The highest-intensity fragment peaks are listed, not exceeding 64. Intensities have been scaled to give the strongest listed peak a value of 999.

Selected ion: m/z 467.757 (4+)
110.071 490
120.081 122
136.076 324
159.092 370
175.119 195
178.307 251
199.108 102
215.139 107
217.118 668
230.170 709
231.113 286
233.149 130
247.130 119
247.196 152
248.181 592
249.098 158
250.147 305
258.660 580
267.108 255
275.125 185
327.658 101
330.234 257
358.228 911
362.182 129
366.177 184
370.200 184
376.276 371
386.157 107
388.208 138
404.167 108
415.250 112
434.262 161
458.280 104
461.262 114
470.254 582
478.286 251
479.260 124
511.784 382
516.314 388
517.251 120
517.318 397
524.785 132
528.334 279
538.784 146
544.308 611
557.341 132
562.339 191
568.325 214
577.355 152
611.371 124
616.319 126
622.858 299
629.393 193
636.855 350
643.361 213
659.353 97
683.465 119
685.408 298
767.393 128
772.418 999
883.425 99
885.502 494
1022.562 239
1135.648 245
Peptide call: [TMT6plex]-QWLDLHLHHEIPT
How sure: 0.99
PTMs: a TMT 6/10/11-plex tag on the N-terminus | Bond coverage: 8 of 12 | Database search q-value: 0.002 | Protein match: Mitochondrial proton/calcium exchanger protein (Letm1, Q9Z2I0) | Protein positions: 399-411 | Cleavage: one end was not made by the enzyme | Residues whose order the peaks leave open: L3-D4, H9-I11, P12-T13
Matched peaks:
- 217.12: y2
- 358.23: b1
- 544.31: b2
- 772.42: b4
- 885.50: b5
- 1022.56: b6
- 511.78: b6^2
- 1135.65: b7
- 568.33: b7^2
- 636.86: b8^2
- 199.11: y2-H2O
- 330.23: a1
- 516.31: a2
- 629.39: a3
- 247.13: int. HH-CO
- 249.10: int. HE-H2O
- 267.11: int. HE
- 275.13: int. HH
- 366.18: int. DLH
- 386.16: int. HHE-H2O
- 388.21: int. HLH
- 404.17: int. HHE
- 479.26: int. LDLH
- 517.25: int. LHHE
- 110.07: immonium H
- 159.09: immonium W
- 230.17: whole tag

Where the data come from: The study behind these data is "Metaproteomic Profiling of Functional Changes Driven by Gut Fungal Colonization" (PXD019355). Sampled organism(s): Mus musculus. Gnotobiotic mice were colonized with a bacterial consortium, a fungal consortium, both, or kept germ-free to study how gut fungi change the host proteome. Jejunal tissue was analysed with TMT 6-plex labelling, with several samples mixed in each run. Sample details: material: jejunal tissue. Proteolysis was carried out with trypsin. Spectra were recorded on Orbitrap Fusion Lumos using HCD fragmentation.